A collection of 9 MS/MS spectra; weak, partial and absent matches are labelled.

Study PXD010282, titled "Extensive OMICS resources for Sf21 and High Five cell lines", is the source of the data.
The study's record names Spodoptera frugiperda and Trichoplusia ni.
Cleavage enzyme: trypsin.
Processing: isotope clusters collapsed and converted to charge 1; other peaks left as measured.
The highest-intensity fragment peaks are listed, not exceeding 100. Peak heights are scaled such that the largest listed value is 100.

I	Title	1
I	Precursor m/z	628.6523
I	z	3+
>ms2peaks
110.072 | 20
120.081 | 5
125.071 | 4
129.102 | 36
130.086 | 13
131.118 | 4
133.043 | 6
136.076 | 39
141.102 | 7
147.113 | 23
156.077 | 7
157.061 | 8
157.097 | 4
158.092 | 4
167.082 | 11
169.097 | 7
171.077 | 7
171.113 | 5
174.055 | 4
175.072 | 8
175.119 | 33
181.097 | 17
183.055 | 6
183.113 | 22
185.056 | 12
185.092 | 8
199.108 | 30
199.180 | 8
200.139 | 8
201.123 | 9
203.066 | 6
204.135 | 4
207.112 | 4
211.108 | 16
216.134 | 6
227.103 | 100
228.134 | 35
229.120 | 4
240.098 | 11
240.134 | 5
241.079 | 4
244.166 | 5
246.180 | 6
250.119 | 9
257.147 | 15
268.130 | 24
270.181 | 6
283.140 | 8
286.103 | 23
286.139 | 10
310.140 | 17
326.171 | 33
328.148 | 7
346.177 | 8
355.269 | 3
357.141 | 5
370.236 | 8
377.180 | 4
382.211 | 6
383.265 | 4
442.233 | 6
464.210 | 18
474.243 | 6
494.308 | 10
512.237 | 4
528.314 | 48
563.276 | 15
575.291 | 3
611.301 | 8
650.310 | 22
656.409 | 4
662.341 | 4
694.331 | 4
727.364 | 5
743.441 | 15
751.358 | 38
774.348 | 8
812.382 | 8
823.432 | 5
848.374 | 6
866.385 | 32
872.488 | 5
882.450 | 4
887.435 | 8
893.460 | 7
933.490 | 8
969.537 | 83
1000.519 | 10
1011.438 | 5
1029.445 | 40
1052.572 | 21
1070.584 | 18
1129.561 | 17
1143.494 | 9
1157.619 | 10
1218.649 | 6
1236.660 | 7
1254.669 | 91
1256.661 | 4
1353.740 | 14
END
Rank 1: DSTPEVPSTPESKPGQVK picked at isotope +1
Conf.: 0.99
Runners-up: none close
Share of listed intensity explained: 41%
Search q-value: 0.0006
Observed mass: 1882.935 Da (M+1 peak)
What each peak is: 1254.669 is y_12 | 969.537 is y_9 | 528.314 is y_5 | 129.102 is y_1-H2O | 326.171 is PEV internal | 268.130 is STP-H2O internal | 147.113 is y_1 | 286.103 is b_3-H2O | 1052.572 is y_10-H2O | 1070.584 is y_10 | 310.140 is TPE-H2O internal | 743.441 is y_7 | 1353.740 is y_13 | 130.086 is y_1-NH3 | 185.056 is b_2-H2O | 286.139 is STP internal | 1157.619 is y_11 | 611.301 is PEVPST internal | 283.140 is PGQ internal | 175.072 is a_2 | 1236.660 is y_12-H2O | 328.148 is TPE internal | 203.066 is b_2 | 442.233 is PESK internal | 246.180 is y_2 | 216.134 is y_4 2+ | 382.211 is PGQV internal | 872.488 is y_8 | 512.237 is PSTPE internal | 656.409 is y_6

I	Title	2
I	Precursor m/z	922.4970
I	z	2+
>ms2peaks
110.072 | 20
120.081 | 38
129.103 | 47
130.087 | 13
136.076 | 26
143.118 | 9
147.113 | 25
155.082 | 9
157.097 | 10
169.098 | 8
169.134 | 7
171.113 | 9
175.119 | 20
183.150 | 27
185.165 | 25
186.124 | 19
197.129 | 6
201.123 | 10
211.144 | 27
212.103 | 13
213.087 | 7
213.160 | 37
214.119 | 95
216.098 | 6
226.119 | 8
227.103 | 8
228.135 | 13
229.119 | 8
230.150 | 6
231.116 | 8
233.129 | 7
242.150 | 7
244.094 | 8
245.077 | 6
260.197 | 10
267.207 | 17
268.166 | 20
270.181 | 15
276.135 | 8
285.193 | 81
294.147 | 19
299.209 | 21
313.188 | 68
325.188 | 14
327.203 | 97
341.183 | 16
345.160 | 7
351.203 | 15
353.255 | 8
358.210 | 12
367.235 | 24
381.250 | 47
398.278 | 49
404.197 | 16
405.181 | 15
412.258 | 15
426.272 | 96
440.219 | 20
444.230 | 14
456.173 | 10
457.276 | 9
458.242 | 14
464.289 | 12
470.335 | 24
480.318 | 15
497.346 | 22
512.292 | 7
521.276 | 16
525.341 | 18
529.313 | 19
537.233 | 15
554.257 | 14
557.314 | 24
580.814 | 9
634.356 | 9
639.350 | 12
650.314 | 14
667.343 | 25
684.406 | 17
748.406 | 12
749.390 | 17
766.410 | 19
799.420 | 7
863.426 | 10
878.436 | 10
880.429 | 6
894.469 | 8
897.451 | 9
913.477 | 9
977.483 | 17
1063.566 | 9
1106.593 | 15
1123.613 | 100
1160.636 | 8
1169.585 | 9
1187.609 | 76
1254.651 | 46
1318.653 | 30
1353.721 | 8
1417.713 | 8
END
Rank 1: VGGVLVMPLNDNLVQM(ox)K picked at isotope +1
Conf.: 0.99
Runners-up: none close
Share of listed intensity explained: 55%
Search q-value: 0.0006
Observed mass: 1842.979 Da (M+1 peak)
What each peak is: 1123.613 is y_10-CH4SO | 327.203 is NLV internal | 426.272 is b_5 | 214.119 is b_3 | 285.193 is a_4 | 1187.609 is y_10 | 313.188 is b_4 | 398.278 is a_5 | 129.103 is a_2 | 1254.651 is y_11-CH4SO | 1318.653 is y_11 | 147.113 is y_1 | 667.343 is PLNDNL internal | 497.346 is a_6 | 294.147 is y_2 | 186.124 is a_3 | 525.341 is b_6 | 684.406 is y_6-CH4SO | 521.276 is y_4 | 404.197 is y_3-H2O | 405.181 is y_3-NH3 | 270.181 is GVL internal | 554.257 is PLNDN internal | 325.188 is PLN internal | 130.087 is y_1-NH3 | 358.210 is y_3-CH4SO | 748.406 is y_6 | 863.426 is y_7 | 157.097 is b_2 | 634.356 is y_5 | 457.276 is y_4-CH4SO | 913.477 is prec-NH3 2+ | 1417.713 is y_12 | 276.135 is y_2-H2O | 1353.721 is y_12-CH4SO | 230.150 is y_2-CH4SO

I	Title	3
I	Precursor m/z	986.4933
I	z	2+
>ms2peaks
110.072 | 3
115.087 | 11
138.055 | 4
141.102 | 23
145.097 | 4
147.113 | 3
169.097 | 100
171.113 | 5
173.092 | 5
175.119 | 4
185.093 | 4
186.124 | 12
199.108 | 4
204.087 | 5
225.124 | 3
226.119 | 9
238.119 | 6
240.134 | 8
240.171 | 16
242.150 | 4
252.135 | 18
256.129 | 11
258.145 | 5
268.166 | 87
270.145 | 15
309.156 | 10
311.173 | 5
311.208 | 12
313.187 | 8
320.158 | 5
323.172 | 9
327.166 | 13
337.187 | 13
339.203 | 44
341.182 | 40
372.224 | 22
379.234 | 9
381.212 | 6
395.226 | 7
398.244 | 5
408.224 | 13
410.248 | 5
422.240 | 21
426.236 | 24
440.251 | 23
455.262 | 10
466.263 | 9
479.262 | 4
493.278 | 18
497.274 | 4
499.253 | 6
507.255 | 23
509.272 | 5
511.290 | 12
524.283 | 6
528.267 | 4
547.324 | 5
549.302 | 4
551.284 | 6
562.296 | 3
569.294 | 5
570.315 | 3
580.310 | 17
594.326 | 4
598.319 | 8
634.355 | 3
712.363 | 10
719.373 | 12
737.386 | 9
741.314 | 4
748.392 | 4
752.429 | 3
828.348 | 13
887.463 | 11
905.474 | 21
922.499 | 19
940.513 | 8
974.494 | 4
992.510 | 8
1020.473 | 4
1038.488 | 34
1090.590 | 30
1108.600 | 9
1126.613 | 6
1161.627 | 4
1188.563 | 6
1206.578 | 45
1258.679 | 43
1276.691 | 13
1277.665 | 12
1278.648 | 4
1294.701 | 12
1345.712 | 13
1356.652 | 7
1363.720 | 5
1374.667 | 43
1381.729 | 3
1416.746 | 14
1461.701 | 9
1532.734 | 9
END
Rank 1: ATPAVASPAPAPISTST(ph)PQK
Conf.: 0.85
Runners-up: ATPAVASPAPAPISTS(ph)TPQK (prob. 0.10)
The fragments leave the site open.
Share of listed intensity explained: 53%
Protein match: Host cell factor 1 (LOC118270951, A0A2H1WX93)
Protein's organism: Spodoptera frugiperda
Observed mass: 1970.972 Da
What each peak is under the best match: 268.166 is PAV internal | 1206.578 is y_11 | 339.203 is PAVA internal | 1374.667 is y_13 | 341.182 is b_4 | 1038.488 is y_9 | 426.236 is PAVAS internal | 440.251 is b_5 | 372.224 is y_3 | 422.240 is b_5-H2O | 252.135 is b_3-H2O | 493.278 is b_6-H2O | 580.310 is b_7-H2O | 270.145 is b_3 | 1276.691 is y_13-H3PO4 | 828.348 is y_7 | 327.166 is ASPA internal | 337.187 is PAPA internal | 511.290 is b_6 | 256.129 is ASP internal | 455.262 is y_4-H3PO4 | 466.263 is PAPIS internal | 1108.600 is y_11-H3PO4 | 323.172 is b_4-H2O | 1461.701 is y_14 | 379.234 is PAPI internal | 1532.734 is y_15 | 940.513 is y_9-H3PO4 | 598.319 is b_7 | 313.187 is a_4 | 240.134 is APA internal | 1356.652 is y_13-H2O | 238.119 is ASP-H2O internal | 1188.563 is y_11-H2O | 547.324 is PAPAPI internal | 173.092 is b_2 | 258.145 is y_2-NH3 | 1363.720 is y_14-H3PO4 | 741.314 is y_6 | 1020.473 is y_9-H2O | 145.097 is a_2 | 242.150 is a_3 | 147.113 is y_1

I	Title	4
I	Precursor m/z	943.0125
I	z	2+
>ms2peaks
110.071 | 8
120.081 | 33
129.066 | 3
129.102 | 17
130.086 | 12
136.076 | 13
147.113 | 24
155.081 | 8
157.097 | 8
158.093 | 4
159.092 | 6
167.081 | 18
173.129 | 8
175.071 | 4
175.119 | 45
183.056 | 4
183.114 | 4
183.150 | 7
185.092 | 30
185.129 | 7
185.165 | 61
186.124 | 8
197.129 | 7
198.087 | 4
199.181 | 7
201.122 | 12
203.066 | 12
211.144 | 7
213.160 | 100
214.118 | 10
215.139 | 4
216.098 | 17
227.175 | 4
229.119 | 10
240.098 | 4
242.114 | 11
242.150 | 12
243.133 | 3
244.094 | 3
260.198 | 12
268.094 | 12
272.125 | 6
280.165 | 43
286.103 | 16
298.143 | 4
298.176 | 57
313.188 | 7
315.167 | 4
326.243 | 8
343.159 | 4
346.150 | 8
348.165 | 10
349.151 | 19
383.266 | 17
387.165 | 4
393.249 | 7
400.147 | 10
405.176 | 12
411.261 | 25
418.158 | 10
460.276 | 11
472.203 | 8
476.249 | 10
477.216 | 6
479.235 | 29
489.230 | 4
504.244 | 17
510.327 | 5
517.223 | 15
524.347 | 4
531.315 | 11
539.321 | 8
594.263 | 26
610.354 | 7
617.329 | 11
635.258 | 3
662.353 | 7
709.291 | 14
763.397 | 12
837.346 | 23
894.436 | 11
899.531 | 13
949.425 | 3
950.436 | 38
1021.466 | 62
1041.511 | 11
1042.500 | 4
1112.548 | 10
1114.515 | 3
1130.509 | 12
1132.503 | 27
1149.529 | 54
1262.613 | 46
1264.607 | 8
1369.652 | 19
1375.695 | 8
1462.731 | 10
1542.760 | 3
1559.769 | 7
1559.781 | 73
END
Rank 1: LVLPSLLQALQDDNW(kyn)R
Conf.: 0.90
Runners-up: none close
Share of listed intensity explained: 63%
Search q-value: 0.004
Observed mass: 1884.010 Da
What each peak is: 213.160 is b_2 | 1559.781 is y_13 | 1021.466 is y_8 | 185.165 is a_2 | 298.176 is LPS internal | 1149.529 is y_9 | 1262.613 is y_10 | 175.119 is y_1 | 280.165 is LPS-H2O internal | 950.436 is y_7 | 185.092 is PS internal | 479.235 is y_3 | 1132.503 is y_9-NH3 | 594.263 is y_4 | 411.261 is LPSL internal | 837.346 is y_6 | 167.081 is PS-H2O internal | 216.098 is QD-CO internal | 709.291 is y_5 | 201.122 is SL internal | 242.150 is LQ internal | 348.165 is y_2-NH3 | 1462.731 is y_12 | 472.203 is LQDD internal | 1375.695 is y_11 | 157.097 is PS-CO internal | 326.243 is b_3 | 173.129 is SL-CO internal | 539.321 is PSLLQ internal | 199.181 is LL-CO internal | 313.188 is LQA internal | 183.150 is LP-CO internal | 211.144 is LP internal | 185.129 is AL internal | 610.354 is PSLLQA internal | 159.092 is imm(W) | 510.327 is b_5 | 183.114 is SL-H2O internal | 158.093 is y_1-NH3 | 227.175 is LL internal | 1542.760 is y_13-NH3 | 244.094 is QD internal

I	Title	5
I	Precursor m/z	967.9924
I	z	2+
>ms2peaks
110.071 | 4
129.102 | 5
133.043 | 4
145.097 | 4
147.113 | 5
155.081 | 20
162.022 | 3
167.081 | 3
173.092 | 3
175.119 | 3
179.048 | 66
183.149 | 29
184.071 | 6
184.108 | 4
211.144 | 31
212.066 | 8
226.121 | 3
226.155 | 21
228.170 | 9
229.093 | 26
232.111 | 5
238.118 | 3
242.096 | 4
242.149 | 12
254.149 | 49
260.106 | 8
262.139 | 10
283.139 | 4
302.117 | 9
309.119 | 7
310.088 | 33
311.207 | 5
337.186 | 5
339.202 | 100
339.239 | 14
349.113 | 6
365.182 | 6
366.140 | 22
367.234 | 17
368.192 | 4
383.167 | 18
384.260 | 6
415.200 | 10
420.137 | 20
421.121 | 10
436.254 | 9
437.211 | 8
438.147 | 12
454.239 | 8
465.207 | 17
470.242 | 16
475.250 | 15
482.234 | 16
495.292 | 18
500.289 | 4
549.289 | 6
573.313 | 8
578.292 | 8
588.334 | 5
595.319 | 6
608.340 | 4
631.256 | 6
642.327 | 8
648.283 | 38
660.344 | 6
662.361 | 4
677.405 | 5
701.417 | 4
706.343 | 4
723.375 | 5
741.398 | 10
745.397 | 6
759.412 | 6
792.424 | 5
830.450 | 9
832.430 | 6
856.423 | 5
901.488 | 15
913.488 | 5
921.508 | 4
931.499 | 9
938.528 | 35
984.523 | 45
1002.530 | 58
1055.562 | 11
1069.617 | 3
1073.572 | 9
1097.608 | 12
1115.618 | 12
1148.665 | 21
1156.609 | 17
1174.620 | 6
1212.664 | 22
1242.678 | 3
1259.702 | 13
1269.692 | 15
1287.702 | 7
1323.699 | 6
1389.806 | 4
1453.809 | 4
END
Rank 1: TAPPLQHSVAATIPLQMC(cam)
Conf.: 0.99
Runners-up: none close
Share of listed intensity explained: 46%
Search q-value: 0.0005
Observed mass: 1933.970 Da
What each peak is: 339.202 is PLQ internal | 179.048 is y_1 | 1002.530 is b_10 | 984.523 is b_10-H2O | 648.283 is y_5 | 310.088 is y_2 | 155.081 is b_2-H2O | 420.137 is y_3-H2O | 1156.609 is b_12-H2O | 470.242 is PLQM internal | 1269.692 is b_13-H2O | 1259.702 is a_13 | 438.147 is y_3 | 242.149 is a_3 | 1055.562 is b_11-H2O | 421.121 is y_3-NH3 | 436.254 is PPLQ internal | 931.499 is b_9 | 1073.572 is b_11 | 573.313 is PPLQH internal | 1287.702 is b_13 | 631.256 is y_5-NH3 | 832.430 is b_8 | 1174.620 is b_12 | 660.344 is PPLQHS internal | 745.397 is b_7 | 913.488 is b_9-H2O | 662.361 is PLQHSV internal | 133.043 is imm(C(cam)) | 608.340 is b_6 | 110.071 is imm(H) | 145.097 is a_2 | 173.092 is b_2

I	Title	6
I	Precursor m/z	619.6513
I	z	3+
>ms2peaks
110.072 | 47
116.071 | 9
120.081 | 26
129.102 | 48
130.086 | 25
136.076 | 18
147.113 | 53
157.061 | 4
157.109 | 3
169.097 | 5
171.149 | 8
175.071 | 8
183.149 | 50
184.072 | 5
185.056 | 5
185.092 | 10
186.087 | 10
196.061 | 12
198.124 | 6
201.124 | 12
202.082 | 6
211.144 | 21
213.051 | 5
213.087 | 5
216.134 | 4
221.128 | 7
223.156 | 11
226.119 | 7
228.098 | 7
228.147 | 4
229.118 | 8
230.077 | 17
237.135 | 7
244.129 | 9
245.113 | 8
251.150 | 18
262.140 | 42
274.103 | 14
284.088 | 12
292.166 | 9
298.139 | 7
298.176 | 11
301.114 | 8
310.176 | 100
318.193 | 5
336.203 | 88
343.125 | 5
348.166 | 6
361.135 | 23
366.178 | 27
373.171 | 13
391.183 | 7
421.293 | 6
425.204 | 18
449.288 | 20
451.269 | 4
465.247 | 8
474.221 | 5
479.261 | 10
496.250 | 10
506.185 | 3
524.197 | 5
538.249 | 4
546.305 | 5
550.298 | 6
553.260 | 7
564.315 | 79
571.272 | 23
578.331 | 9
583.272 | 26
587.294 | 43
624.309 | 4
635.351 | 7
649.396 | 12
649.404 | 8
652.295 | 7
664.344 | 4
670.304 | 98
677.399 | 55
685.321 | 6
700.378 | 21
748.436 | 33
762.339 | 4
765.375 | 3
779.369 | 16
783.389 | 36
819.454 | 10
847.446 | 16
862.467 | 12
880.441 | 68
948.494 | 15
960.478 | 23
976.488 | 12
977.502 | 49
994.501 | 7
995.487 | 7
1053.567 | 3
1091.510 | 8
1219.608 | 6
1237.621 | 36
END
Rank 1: VVHIDIANDPLSSADYK
Conf.: 0.99
Runners-up: none close
Share of listed intensity explained: 71%
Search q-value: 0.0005
Observed mass: 1855.932 Da
What each peak is: 310.176 is y_2 | 670.304 is y_6 | 336.203 is b_3 | 564.315 is b_5 | 880.441 is y_8 | 677.399 is b_6 | 147.113 is y_1 | 183.149 is PL-CO internal | 977.502 is b_9 | 129.102 is y_1-H2O | 110.072 is imm(H) | 783.389 is y_7 | 748.436 is b_7 | 366.178 is HID internal | 583.272 is y_5 | 130.086 is y_1-NH3 | 571.272 is PLSSAD internal | 960.478 is b_9-NH3 | 361.135 is SSAD internal | 211.144 is PL internal | 449.288 is b_4 | 251.150 is HI internal | 136.076 is imm(Y) | 425.204 is y_3 | 230.077 is ND internal | 274.103 is SAD internal | 201.124 is LS internal | 223.156 is HI-CO internal | 298.176 is PLS internal | 185.092 is DP-CO internal | 479.261 is HIDI internal | 186.087 is AN internal | 292.166 is y_2-H2O | 1091.510 is y_10-H2O | 175.071 is SS internal | 301.114 is AND internal | 649.404 is a_6 | 171.149 is a_2 | 229.118 is ID internal | 465.247 is VHID internal | 652.295 is y_6-H2O | 237.135 is VH internal | 202.082 is ND-CO internal | 421.293 is a_4 | 213.087 is DP internal | 318.193 is b_3-H2O | 546.305 is b_5-H2O | 157.061 is SS-H2O internal | 765.375 is y_7-H2O

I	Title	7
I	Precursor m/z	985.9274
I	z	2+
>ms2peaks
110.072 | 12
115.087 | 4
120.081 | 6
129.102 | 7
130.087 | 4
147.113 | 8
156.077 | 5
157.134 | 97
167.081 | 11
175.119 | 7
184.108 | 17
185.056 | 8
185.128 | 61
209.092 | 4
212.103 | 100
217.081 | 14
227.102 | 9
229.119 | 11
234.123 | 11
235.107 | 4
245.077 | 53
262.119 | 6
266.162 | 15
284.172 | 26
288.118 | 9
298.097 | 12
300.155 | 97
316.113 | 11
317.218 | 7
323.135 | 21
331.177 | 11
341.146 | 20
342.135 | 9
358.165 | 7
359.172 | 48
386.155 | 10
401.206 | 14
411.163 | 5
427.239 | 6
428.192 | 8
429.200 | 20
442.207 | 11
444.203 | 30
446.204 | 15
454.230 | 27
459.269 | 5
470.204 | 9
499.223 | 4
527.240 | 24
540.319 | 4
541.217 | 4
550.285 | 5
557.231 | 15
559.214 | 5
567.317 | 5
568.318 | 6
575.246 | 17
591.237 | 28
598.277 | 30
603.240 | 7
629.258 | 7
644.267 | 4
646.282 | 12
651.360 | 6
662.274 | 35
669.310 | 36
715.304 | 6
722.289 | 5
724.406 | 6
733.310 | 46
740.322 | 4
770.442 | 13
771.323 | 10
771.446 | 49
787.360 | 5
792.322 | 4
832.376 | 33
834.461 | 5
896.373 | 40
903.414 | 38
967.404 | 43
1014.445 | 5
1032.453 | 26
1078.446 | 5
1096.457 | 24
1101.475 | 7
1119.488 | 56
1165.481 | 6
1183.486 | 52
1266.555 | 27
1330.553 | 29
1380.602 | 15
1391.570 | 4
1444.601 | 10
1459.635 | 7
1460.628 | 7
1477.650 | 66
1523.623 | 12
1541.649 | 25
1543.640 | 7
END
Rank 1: AIDEPNFSEAYAAM(ox)C(cam)HK picked at isotope +1
Conf.: 0.99
Runners-up: none close
Share of listed intensity explained: 67%
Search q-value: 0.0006
Observed mass: 1969.840 Da (M+1 peak)
What each peak is: 157.134 is a_2 | 300.155 is b_3 | 1477.650 is y_13-CH4SO | 185.128 is b_2 | 1119.488 is y_10-CH4SO | 1183.486 is y_10 | 359.172 is PNF internal | 733.310 is y_6 | 967.404 is y_8 | 896.373 is y_7 | 903.414 is y_8-CH4SO | 669.310 is y_6-CH4SO | 662.274 is y_5 | 832.376 is y_7-CH4SO | 444.203 is y_3 | 598.277 is y_5-CH4SO | 1330.553 is y_11 | 591.237 is y_4 | 1266.555 is y_11-CH4SO | 284.172 is y_2 | 1032.453 is y_9-CH4SO | 1541.649 is y_13 | 1096.457 is y_9 | 527.240 is y_4-CH4SO | 323.135 is EPN-H2O internal | 341.146 is EPN internal | 429.200 is b_4 | 575.246 is PNFSE internal | 446.204 is PNFS internal | 266.162 is y_2-H2O | 1380.602 is y_12-CH4SO | 401.206 is a_4 | 646.282 is PNFSEA internal | 110.072 is imm(H) | 1444.601 is y_12 | 771.323 is y_13 2+ | 288.118 is SEA internal | 147.113 is y_1 | 129.102 is y_1-H2O | 120.081 is imm(F) | 1165.481 is y_10-H2O | 787.360 is b_7 | 1078.446 is y_9-H2O | 130.087 is y_1-NH3

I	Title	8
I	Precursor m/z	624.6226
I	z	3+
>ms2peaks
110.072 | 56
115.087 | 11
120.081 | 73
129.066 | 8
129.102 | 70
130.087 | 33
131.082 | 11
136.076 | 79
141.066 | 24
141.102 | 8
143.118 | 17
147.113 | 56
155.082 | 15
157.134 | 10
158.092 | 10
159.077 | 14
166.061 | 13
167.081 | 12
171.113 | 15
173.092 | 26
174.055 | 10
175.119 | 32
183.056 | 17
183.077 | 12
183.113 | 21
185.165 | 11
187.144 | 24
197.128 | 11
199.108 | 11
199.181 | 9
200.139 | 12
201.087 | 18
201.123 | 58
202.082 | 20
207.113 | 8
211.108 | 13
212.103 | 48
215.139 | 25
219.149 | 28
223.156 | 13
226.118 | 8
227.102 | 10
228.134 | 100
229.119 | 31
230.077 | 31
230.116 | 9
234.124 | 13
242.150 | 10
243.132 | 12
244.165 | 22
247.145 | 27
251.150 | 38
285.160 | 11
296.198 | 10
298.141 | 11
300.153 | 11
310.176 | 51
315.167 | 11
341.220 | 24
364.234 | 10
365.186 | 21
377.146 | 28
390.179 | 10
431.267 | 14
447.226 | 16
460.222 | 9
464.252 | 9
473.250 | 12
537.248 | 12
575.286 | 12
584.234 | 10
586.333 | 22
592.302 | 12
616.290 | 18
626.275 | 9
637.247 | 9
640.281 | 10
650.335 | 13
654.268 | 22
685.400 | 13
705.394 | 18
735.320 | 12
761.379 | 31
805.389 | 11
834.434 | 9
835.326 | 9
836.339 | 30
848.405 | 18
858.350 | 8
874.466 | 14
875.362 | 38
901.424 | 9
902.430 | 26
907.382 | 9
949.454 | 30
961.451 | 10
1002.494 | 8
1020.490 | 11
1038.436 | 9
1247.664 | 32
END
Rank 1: LDHHEQDYELQW(diox)VK
Conf.: 0.90
Runners-up: none close
Share of listed intensity explained: 27%
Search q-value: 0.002
Observed mass: 1870.846 Da
What each peak is: 136.076 is imm(Y) | 129.102 is y_1-H2O | 201.123 is a_2 | 110.072 is imm(H) | 147.113 is y_1 | 875.362 is b_7 | 130.087 is y_1-NH3 | 229.119 is b_2 | 705.394 is y_5 | 447.226 is y_3-NH3 | 211.108 is b_2-H2O | 592.302 is y_4 | 575.286 is y_4-NH3 | 584.234 is b_9 2+ | 460.222 is LQW(diox) internal | 834.434 is y_6 | 464.252 is y_3 | 1038.436 is b_8 | 858.350 is b_7-NH3

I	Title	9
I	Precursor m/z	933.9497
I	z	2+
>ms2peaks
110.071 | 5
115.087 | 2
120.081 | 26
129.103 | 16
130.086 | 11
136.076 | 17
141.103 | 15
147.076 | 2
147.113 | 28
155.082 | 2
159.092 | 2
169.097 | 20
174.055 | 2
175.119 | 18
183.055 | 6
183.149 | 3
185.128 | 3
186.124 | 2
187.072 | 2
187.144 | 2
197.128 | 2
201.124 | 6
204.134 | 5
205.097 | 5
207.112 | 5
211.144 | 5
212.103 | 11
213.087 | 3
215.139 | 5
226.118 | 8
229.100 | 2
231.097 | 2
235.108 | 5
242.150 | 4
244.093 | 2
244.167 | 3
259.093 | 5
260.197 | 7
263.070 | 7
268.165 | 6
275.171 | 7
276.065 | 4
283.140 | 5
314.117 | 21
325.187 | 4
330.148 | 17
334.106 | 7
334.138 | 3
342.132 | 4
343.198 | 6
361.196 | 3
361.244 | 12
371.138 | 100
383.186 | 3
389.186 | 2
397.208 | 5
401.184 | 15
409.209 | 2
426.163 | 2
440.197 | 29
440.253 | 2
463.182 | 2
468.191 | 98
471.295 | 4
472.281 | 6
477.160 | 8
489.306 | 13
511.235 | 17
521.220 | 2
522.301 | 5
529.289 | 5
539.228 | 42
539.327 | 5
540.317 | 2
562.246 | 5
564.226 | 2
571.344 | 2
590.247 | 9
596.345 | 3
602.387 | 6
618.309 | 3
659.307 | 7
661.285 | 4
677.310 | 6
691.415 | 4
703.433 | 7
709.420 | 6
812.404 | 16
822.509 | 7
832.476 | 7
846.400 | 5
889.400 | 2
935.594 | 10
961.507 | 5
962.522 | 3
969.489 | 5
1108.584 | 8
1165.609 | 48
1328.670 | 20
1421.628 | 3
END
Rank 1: C(pyrocam)LGGPAYGFEETLQTIK
Conf.: 0.70
Runners-up: none of these (prob. 0.30)
Observed mass: 1865.885 Da
What each peak is: 371.138 is b_4 | 468.191 is b_5 | 1165.609 is y_10 | 539.228 is b_6 | 440.197 is a_5 | 147.113 is y_1 | 120.081 is imm(F) | 314.117 is b_3 | 169.097 is PA internal | 1328.670 is y_11 | 511.235 is a_6 | 136.076 is imm(Y) | 129.103 is y_1-H2O | 141.103 is PA-CO internal | 489.306 is y_4 | 361.244 is y_3 | 212.103 is GGP internal | 130.086 is y_1-NH3 | 1108.584 is y_9 | 226.118 is GPA internal | 832.476 is y_7 | 260.197 is y_2 | 703.433 is y_6 | 602.387 is y_5 | 472.281 is y_4-NH3 | 343.198 is TLQ internal | 205.097 is GF internal | 215.139 is TL internal | 283.140 is GGPA internal | 207.112 is AY-CO internal | 259.093 is EE internal | 235.108 is AY internal | 325.187 is LGGP internal | 242.150 is LQ internal | 471.295 is y_4-H2O | 334.138 is GFE internal | 213.087 is ET-H2O internal | 229.100 is a_2 | 521.220 is b_6-H2O | 197.128 is TL-H2O internal | 155.082 is GP internal | 463.182 is GFEE internal | 231.097 is ET internal | 187.144 is TL-CO internal